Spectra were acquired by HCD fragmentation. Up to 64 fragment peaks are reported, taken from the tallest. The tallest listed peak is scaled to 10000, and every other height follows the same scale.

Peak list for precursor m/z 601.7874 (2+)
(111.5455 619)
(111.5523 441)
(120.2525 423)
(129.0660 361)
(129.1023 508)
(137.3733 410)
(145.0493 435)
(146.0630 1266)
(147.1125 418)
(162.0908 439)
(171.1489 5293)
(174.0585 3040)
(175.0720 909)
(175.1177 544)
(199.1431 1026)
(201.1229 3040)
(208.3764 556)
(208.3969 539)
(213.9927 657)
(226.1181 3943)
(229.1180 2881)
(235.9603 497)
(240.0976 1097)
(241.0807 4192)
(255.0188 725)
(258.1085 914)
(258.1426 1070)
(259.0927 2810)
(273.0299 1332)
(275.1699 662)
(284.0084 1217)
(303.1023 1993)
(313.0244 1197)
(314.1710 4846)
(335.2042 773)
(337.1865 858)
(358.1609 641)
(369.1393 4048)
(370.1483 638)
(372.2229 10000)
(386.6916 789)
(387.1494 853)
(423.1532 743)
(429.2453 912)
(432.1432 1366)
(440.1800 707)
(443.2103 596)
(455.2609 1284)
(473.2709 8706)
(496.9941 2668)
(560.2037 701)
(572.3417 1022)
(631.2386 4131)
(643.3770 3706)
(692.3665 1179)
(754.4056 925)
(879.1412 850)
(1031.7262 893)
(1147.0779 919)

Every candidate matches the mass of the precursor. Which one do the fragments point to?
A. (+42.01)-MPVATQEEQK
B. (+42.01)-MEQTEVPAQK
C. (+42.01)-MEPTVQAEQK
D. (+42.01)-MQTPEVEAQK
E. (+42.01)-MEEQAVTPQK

E = (+42.01)-MEEQAVTPQK. Counting the matched b and y ions gives 3 for A, 4 for B, 4 for C, 3 for D and 11 for E.

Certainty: firm, 99%
Annotation:
- y1 +K, 147.1125
- y2 +Q, 275.1699
- y3 +P, 372.2229
- y4 +T, 473.2709
- y5 +V, 572.3417
- y6 +A, 643.3770
- b1 +(+42.01)-M, 174.0585
- b2 +E, 303.1023
- b3 +E, 432.1432
- b4 +Q, 560.2037
- b5 +A, 631.2386
- y1-H2O, 129.1023
- y2-NH3, 258.1426
- y4-H2O, 455.2609
- y7-NH3, 754.4056
- a1, 146.0630
- internal-VT, 201.1229
- internal-PQ, 226.1181
- internal-EQ-H2O, 240.0976
- internal-EE-H2O, 241.0807
- internal-EQ, 258.1085
- internal-EE, 259.0927
- internal-EEQ-H2O, 369.1393
- internal-EEQ, 387.1494